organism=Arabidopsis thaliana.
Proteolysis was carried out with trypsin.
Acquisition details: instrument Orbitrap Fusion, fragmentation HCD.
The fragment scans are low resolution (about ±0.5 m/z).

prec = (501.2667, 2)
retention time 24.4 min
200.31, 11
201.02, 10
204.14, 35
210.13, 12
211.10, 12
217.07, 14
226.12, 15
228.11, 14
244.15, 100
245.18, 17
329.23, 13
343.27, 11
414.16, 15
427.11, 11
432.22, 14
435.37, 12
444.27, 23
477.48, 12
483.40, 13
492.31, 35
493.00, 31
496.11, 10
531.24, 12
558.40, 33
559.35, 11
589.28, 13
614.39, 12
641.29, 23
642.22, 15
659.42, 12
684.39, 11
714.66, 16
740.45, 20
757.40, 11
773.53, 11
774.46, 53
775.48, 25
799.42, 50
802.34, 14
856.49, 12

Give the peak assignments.
244.15 y2 | 774.46 y7 | 492.31 prec-H2O(2+) | 558.40 y5 | 775.48 y7 iso1 | 641.29 b6-H2O | 444.27 b4 | 740.45 b7-H2O | 226.12 y2-H2O | 228.11 b2 | 210.13 b2-H2O | 659.42 b6 | 856.49 y8-NH3 | 531.24 b5 | 343.27 y3 | 757.40 y7-NH3 | 559.35 y5 iso1

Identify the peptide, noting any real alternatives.
QVSESQVPK (prob. 99%)